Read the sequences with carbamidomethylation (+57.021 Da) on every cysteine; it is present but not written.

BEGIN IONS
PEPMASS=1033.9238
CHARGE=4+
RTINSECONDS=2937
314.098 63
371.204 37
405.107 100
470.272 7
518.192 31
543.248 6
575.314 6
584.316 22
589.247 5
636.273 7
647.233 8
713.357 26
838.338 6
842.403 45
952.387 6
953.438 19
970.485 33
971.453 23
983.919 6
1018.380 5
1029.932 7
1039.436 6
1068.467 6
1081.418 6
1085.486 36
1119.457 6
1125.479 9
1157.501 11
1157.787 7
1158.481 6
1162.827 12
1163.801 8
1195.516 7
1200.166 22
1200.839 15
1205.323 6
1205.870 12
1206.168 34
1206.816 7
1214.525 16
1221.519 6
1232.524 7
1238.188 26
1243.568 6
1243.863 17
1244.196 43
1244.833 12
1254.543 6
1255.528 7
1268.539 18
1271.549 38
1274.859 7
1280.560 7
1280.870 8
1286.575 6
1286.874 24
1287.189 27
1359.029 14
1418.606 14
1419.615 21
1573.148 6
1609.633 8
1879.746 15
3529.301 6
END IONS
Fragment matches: 371.204 y3 +HSK | 470.272 y4 +V | 584.316 y5 +N | 713.357 y6 +E | 842.403 y7 +E | 971.453 y8 +E | 1085.486 y9 +N | 543.248 y9 2+ | 1214.525 y10 +E | 1271.549 y11 +G | 636.273 y11 2+ | 1418.606 y12 +F | 1162.827 y30 3+ | 405.107 b3 +DCE | 518.192 b4 +L | 647.233 b5 +E | 1018.380 b8 +NQE | 953.438 y8-H2O | 1068.467 y9-NH3 | 1119.457 b19-NH3 2+ | 1419.615 y12 13C
Match: DCELENQEAHEQDGNDELKDSEEFGENEEENVHSK - 90%
Modifications: only the fixed ones; Formula: C165H246N48O75S; Calculated mass: 4131.6632 Da; Error: +0.7 ppm; Intensity explained: 46%; Taxon: Homo sapiens; Measured neutral mass: 4131.666 Da; Residues whose order the peaks leave open: D1-E3, N6-E8, A9-E23, H33-K35

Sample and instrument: The sample derives from Homo sapiens. Recorded for this sample: strain: U2OS; treatment: hydroxyurea; time: 2 h; extract: His10-SUMO-2 conjugate purification (denaturing). Protease: trypsin. Fragmentation | HCD.